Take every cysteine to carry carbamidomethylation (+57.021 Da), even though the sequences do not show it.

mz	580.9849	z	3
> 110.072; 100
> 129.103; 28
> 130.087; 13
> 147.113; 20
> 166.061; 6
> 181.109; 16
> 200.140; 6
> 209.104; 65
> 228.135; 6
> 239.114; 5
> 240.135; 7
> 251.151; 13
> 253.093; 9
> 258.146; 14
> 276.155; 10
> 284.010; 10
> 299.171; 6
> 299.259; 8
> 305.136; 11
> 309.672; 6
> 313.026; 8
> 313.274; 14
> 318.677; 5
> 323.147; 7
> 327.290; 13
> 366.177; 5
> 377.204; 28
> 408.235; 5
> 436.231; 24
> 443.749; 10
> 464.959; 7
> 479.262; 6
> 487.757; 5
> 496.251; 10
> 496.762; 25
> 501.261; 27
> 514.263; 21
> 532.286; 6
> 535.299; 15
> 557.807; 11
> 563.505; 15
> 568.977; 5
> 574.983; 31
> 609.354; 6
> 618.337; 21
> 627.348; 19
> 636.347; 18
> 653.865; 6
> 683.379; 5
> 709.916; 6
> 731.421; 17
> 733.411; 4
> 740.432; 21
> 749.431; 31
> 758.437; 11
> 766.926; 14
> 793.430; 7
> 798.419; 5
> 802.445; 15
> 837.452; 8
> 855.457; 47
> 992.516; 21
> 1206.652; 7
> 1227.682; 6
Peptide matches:
#1 HANIVTLHDIIHTEK: 99%
Modified residues: none
Elemental formula: C77H125N23O23
Monoisotopic mass: 1739.9319 Da
Precursor error: +0.6 ppm
Protein match: Cyclin-dependent kinase 16 (CDK16, Q00536)
Protein's organism: Homo sapiens
Observed mass: 1739.933 Da
Order not shown by the fragments: none
Peak annotations: 110.072 [imm. H], 129.103 [y1-H2O], 130.087 [y1-NH3], 147.113 [y1], 181.109 [a2], 200.140 [int. NI-CO], 209.104 [b2], 228.135 [int. NI], 239.114 [int. HT], 251.151 [int. LH], 253.093 [int. HD], 258.146 [y2-H2O], 276.155 [y2], 299.171 [int. ANI], 305.136 [b3-H2O], 309.672 [b6-H2O^2+], 318.677 [b6^2+], 323.147 [b3], 366.177 [int. LHD], 377.204 [y3], 408.235 [a4], 436.231 [b4], 443.749 [b8^2+], 479.262 [int. LHDI], 487.757 [y8-H2O^2+], 496.251 [y4-H2O], 496.762 [y8^2+], 501.261 [b9^2+], 514.263 [y4], 535.299 [b5], 557.807 [b10^2+], 574.983 [precursor-H2O^3+], 618.337 [b6-H2O], 627.348 [y5], 636.347 [b6], 731.421 [b7-H2O], 740.432 [y6], 749.431 [b7], 766.926 [y13^2+], 802.445 [y14^2+], 837.452 [y7-H2O], 855.457 [y7], 992.516 [y8], 1206.652 [y10], 1227.682 [b11]

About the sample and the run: Derived from Homo sapiens. Enzymatic digestion was performed using trypsin. MS/MS fragmentation: HCD.